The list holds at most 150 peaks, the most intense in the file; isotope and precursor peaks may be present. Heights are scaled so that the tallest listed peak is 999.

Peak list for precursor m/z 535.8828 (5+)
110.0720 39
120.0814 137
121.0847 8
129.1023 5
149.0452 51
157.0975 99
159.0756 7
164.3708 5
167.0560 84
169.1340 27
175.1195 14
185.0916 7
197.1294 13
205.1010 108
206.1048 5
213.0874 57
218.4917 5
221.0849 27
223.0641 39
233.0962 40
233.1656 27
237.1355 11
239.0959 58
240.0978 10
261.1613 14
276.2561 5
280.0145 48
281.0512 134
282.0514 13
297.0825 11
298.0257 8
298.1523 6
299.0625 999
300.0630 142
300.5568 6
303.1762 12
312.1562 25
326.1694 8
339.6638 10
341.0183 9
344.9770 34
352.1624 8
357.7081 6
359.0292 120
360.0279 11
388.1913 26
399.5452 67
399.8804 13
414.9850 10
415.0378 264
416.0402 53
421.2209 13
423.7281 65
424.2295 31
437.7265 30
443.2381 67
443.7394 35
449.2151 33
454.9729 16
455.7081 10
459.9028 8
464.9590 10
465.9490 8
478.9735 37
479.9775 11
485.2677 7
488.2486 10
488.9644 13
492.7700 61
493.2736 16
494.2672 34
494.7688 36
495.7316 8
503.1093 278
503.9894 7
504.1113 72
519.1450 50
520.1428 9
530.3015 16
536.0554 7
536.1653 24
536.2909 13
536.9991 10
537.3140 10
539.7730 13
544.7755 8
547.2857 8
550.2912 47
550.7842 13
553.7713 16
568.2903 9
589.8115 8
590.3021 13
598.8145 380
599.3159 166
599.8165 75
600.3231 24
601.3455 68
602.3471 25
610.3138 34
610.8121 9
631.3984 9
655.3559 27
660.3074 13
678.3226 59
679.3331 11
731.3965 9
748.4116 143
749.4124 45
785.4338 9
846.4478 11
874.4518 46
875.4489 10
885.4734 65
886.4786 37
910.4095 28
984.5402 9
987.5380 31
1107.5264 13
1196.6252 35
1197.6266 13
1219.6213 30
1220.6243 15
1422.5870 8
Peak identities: y1 +R = 175.1195; y2 +Q = 303.1762; y4 +NL = 530.3015; y5 +A = 601.3455; y6 +F = 748.4116; y7 +H = 885.4734; y7^2+ = 443.2381; y8 +V = 984.5402; y8^2+ = 492.7700; y9^2+ +D = 550.2912; y10 +P = 1196.6252; y10^2+ = 598.8145; y10^3+ = 399.5452; y11^2+ +I = 655.3559; y13^2+ +LF = 785.4338; b2 +TM = 233.0962; b8 = 910.4095; b8^2+ = 455.7081; b10^2+ +PV = 553.7713; b11 +L = 1219.6213; b11^2+ = 610.3138; y6-NH3 = 731.3965; y10-H2O^2+ = 589.8115; y10-NH3^2+ = 590.3021; a2 = 205.1010; int(PDV) = 312.1562; int(PDL) = 326.1694; int(DVH) = 352.1624; int(PDVH) = 449.2151; int(PDLHSQ) = 678.3226; imm. H = 110.0720; imm. F = 120.0814; imm. F M+1 = 121.0847; a2 M+1 = 206.1048; y10^3+ M+1 = 399.8804; y7^2+ M+1 = 443.7394; y8^2+ M+1 = 493.2736; y10^2+ M+1 = 599.3159; y10^2+ M+2 = 599.8165; y10^2+ M+3 = 600.3231; y5 M+1 = 602.3471; b11^2+ M+1 = 610.8121; y6 M+1 = 749.4124; y7 M+1 = 886.4786; y10 M+1 = 1197.6266; b11 M+1 = 1220.6243
Ranked matches:
1. TMPDLHSQPVLFIPDVHFANLQR (very high)
Modified residues: none
Chemical formula: C122H187N33O33S
Calculated monoisotopic mass: 2674.3690 Da
Mass error: +3.2 ppm
Intensity explained: 38%
Bonds covered: 14 of 22
Protein: Grainyhead-like protein 2 homolog (GRHL2, Q6ISB3)
Position in protein: 470-492
Species: Homo sapiens
Order not shown by the fragments: T1-M2, P3-Q8, P9-V10, N20-L21

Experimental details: Sample from Homo sapiens. Digested with trypsin. Fragmentation technique: HCD.